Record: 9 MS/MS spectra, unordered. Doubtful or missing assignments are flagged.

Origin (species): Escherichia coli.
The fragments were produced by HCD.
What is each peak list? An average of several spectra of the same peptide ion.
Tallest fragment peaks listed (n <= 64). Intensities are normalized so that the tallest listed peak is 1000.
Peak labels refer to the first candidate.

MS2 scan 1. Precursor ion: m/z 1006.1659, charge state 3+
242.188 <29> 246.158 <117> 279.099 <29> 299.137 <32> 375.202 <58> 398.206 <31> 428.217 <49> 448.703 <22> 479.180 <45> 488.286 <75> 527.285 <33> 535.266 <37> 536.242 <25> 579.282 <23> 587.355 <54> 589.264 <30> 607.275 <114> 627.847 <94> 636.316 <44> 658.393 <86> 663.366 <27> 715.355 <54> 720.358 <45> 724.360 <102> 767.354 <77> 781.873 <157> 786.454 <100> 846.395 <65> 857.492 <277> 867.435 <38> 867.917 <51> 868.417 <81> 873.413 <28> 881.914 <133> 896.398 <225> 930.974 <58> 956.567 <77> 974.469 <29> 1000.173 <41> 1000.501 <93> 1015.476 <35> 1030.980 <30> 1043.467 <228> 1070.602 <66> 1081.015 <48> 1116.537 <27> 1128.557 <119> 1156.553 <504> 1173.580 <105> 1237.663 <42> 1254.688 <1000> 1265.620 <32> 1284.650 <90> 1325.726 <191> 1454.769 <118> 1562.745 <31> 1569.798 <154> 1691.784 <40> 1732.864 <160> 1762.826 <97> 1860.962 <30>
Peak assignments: 242.188 -> int(LK), 246.158 -> y2, 279.099 -> int(YD), 299.137 -> int(PSN), 375.202 -> y3, 398.206 -> int(PSNV), 448.703 -> b8++, 479.180 -> int(YDEA), 488.286 -> y4, 535.266 -> b5, 536.242 -> int(KYDE), 587.355 -> y5, 627.847 -> y12++, 636.316 -> b6, 658.393 -> y6, 663.366 -> y13++, 715.355 -> b12-H2O++, 724.360 -> b12++, 767.354 -> b7, 781.873 -> b13++, 786.454 -> y7, 846.395 -> b14++, 857.492 -> y8, 881.914 -> b15++, 896.398 -> b8, 930.974 -> y17++, 956.567 -> y9, 1000.173 -> precursor-H2O+++, 1000.501 -> precursor-NH3+++, 1015.476 -> a9, 1030.980 -> b18++, 1043.467 -> b9, 1070.602 -> y10, 1128.557 -> a10, 1156.553 -> b10, 1237.663 -> y12-NH3, 1254.688 -> y12, 1284.650 -> b11, 1325.726 -> y13, 1454.769 -> y14, 1562.745 -> b13, 1569.798 -> y15, 1691.784 -> b14, 1732.864 -> y16, 1762.826 -> b15, 1860.962 -> y17
Top hit: GRASYTMEFLKYDEAPSNVAQAVIEAR (99%)

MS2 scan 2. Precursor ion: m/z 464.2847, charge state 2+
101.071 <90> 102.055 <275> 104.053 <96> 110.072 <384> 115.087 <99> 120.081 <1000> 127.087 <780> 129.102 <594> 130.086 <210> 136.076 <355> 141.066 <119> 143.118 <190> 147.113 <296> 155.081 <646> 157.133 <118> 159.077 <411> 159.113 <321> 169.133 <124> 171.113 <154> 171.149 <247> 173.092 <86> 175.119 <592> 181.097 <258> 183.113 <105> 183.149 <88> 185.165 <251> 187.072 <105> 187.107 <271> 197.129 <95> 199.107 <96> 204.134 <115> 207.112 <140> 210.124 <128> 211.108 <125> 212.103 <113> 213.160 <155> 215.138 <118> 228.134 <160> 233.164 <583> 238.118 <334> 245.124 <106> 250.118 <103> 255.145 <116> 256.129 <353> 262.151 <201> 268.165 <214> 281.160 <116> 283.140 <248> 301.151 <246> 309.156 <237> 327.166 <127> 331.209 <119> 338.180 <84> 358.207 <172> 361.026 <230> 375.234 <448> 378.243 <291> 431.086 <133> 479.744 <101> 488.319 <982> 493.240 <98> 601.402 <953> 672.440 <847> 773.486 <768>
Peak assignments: 127.087 -> a2, 155.081 -> b2, 171.113 -> int(PT-CO), 173.092 -> int(TA), 175.119 -> y1, 181.097 -> int(PT-H2O), 199.107 -> int(PT), 228.134 -> a3, 238.118 -> b3-H2O, 245.124 -> y2-NH3, 256.129 -> b3, 262.151 -> y2, 309.156 -> b4-H2O, 327.166 -> b4, 358.207 -> y3-NH3, 375.234 -> y3, 378.243 -> y7-H2O++, 488.319 -> y4, 601.402 -> y5, 672.440 -> y6, 773.486 -> y7
Top hit: GPTALILSR (99%)

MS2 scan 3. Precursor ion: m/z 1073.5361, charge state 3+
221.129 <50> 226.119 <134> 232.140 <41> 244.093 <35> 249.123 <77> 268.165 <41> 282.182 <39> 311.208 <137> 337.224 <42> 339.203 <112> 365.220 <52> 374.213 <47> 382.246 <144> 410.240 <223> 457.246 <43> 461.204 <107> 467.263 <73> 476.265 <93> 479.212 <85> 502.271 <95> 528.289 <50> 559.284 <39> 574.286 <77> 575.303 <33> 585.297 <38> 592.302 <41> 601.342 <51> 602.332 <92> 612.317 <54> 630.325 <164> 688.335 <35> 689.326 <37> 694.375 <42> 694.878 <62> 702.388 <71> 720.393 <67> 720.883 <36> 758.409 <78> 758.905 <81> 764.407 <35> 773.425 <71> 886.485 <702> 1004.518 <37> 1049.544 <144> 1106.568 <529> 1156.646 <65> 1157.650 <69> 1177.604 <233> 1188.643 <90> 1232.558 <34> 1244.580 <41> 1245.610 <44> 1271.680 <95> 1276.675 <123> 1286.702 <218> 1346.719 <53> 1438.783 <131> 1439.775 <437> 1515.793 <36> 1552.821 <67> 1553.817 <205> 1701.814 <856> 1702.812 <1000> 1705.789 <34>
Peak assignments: 232.140 -> y2, 374.213 -> y4, 502.271 -> y5, 601.342 -> y6, 702.388 -> y7, 773.425 -> y8, 1156.646 -> y12, 1157.650 -> y12 13C, 1438.783 -> y15, 1552.821 -> y16
Top hit: HGGYTSATSGRTFETINPANGNVLATVQAAGR (90%)

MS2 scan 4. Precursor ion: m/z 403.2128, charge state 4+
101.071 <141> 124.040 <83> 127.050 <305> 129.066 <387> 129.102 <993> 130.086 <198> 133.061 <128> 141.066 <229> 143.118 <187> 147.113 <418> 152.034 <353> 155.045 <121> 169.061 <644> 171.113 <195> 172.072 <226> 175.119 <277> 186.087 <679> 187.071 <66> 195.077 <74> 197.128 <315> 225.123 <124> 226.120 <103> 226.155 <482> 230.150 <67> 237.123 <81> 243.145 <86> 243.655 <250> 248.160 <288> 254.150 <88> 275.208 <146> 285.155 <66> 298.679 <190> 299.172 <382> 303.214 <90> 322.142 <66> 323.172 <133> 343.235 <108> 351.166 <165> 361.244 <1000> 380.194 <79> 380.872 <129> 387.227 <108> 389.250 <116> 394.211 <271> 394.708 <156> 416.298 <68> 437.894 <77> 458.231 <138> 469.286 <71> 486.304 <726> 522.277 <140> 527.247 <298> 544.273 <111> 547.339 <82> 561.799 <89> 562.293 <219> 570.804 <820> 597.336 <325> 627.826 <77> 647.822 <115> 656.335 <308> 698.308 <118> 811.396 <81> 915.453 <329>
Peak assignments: 101.071 -> imm. Q, 129.102 -> y1-H2O, 130.086 -> y1-NH3, 143.118 -> int(LG-CO), 147.113 -> y1, 169.061 -> b2-NH3, 171.113 -> int(LG), 172.072 -> int(GN), 186.087 -> b2, 187.071 -> int(GE), 226.120 -> int(QP), 226.155 -> int(PK), 243.145 -> int(NK), 243.655 -> y4++, 275.208 -> y2, 285.155 -> int(LGN), 299.172 -> b3, 380.872 -> y10+++, 389.250 -> y3, 437.894 -> y12+++, 458.231 -> y8++, 486.304 -> y4, 522.277 -> y9++, 527.247 -> int(PKGED), 561.799 -> y10-H2O++, 562.293 -> y10-NH3++, 570.804 -> y10++, 597.336 -> y5-NH3, 627.826 -> y11++, 647.822 -> y12-NH3++, 656.335 -> y12++, 915.453 -> y8
Top hit: GQLGNPKGEDQPNKK (99%)

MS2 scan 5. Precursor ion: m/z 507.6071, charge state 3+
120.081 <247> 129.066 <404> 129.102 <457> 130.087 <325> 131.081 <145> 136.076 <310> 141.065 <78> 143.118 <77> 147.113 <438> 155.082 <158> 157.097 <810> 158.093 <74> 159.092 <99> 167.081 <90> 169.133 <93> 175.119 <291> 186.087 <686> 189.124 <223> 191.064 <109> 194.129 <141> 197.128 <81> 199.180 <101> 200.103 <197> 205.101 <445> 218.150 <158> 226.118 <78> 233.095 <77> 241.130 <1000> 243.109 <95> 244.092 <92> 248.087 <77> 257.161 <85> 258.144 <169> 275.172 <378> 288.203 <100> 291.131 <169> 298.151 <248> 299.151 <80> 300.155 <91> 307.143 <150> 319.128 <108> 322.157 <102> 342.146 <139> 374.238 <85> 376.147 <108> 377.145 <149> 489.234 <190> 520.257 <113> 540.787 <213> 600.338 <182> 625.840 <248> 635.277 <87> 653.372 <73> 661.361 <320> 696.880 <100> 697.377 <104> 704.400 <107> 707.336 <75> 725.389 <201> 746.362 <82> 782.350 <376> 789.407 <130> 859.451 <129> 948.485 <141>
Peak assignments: 129.102 -> y1-H2O, 130.087 -> y1-NH3, 147.113 -> y1, 218.150 -> y2, 300.155 -> y6-H2O++, 704.400 -> b6
Top hit: HLDQPLSLDNVAAK (60%); alternatively DPSKKYGSGGLVQGK (10%)
The evidence is split between these peptides.

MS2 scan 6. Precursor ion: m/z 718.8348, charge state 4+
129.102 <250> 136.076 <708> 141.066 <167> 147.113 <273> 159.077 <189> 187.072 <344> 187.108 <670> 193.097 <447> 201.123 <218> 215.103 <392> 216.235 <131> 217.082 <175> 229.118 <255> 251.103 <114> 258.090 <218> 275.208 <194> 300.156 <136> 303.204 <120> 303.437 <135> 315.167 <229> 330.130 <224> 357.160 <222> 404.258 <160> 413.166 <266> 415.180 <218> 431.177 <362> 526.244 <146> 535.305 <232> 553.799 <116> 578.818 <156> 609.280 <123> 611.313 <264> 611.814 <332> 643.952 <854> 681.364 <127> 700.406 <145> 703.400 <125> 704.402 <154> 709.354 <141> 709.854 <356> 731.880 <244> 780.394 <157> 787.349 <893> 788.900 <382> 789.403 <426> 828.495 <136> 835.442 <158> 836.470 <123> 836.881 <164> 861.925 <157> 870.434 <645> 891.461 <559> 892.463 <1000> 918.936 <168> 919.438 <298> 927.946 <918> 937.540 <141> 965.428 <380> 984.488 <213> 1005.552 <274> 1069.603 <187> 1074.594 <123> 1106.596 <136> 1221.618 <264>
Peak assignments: 129.102 -> y1-H2O, 136.076 -> imm. Y, 147.113 -> y1, 193.097 -> a2, 404.258 -> y3, 535.305 -> y10++, 578.818 -> y11++, 828.495 -> y7, 1069.603 -> y10
Top hit: GYGYDNRTNYDAYYSPGSPLVDTRK (90%)

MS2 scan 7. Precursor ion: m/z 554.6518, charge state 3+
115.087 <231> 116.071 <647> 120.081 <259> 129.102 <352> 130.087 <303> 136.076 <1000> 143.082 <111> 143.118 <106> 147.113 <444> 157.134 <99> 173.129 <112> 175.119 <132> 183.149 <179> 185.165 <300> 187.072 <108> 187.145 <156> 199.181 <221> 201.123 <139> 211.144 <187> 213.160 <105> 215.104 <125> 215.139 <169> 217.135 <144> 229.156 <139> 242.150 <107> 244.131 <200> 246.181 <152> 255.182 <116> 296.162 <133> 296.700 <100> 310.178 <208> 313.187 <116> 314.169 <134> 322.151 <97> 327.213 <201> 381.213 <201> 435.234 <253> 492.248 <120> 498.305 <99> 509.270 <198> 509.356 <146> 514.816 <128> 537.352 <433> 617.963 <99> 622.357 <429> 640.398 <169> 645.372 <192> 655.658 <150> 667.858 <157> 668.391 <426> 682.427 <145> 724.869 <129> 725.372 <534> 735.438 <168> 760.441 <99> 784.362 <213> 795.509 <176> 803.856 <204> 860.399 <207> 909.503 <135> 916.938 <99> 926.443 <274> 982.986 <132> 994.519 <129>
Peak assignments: 129.102 -> y1-H2O, 130.087 -> y1-NH3, 136.076 -> imm. Y, 143.118 -> a2, 147.113 -> y1, 310.178 -> y2, 313.187 -> int(LQA), 327.213 -> b3, 381.213 -> y3, 492.248 -> y4-NH3, 509.270 -> y4, 509.356 -> a5, 537.352 -> b5, 622.357 -> y5, 640.398 -> a6, 668.391 -> b6, 735.438 -> y6, 909.503 -> b9-H2O
Top hit: GLRPLMTGTLLQAYK (99%)

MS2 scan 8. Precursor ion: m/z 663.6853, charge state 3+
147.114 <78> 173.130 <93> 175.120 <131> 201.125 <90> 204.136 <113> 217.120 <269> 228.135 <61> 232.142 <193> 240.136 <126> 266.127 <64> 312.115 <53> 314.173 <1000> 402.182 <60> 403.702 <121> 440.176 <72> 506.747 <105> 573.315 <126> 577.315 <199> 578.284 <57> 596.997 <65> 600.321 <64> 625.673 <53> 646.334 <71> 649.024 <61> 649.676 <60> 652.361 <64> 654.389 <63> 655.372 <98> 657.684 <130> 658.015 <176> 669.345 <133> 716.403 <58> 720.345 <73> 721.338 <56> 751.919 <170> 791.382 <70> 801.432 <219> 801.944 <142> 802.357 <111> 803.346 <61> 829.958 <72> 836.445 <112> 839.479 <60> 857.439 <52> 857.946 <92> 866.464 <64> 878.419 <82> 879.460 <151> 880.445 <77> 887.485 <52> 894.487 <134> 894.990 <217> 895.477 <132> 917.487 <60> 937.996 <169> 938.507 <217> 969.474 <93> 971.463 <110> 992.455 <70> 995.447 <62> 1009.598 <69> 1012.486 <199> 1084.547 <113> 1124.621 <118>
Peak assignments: 175.120 -> y1, 232.142 -> y2, 240.136 -> b3-H2O, 577.315 -> y10++, 657.684 -> precursor-H2O+++, 658.015 -> precursor-NH3+++, 836.445 -> b8, 857.946 -> y15-NH3++, 866.464 -> y15++, 879.460 -> b16++
Top hit: GTVIGHRDGYGFLRVEGR (60%)

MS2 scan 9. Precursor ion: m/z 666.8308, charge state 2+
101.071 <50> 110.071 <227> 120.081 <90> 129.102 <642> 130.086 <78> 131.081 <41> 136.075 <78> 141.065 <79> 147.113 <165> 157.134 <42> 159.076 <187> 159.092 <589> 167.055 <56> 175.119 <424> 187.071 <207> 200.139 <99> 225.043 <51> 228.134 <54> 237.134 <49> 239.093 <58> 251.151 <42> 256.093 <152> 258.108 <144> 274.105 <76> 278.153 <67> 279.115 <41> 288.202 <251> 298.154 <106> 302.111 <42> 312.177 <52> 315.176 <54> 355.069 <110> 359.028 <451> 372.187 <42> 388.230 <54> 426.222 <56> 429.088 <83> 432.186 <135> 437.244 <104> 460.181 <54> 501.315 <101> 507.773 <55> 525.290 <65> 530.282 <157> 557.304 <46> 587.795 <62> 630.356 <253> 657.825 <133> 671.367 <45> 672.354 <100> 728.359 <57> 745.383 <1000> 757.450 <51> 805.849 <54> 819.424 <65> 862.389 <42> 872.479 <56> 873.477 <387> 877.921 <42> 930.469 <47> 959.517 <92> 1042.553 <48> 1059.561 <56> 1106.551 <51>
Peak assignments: 131.081 -> a2, 141.065 -> b2-H2O, 159.076 -> b2, 159.092 -> imm. W, 175.119 -> y1, 200.139 -> int(IN-CO), 228.134 -> int(IN), 256.093 -> b3-H2O, 274.105 -> b3, 302.111 -> int(DW), 315.176 -> int(WK), 388.230 -> y3, 432.186 -> a4, 437.244 -> y7++, 460.181 -> b4, 501.315 -> y4, 530.282 -> y8++, 587.795 -> y9++, 630.356 -> y5, 657.825 -> precursor-H2O++, 728.359 -> y6-NH3, 745.383 -> y6, 873.477 -> y7, 1059.561 -> y8
Top hit: GTDWKN(deam)EINVR (99%)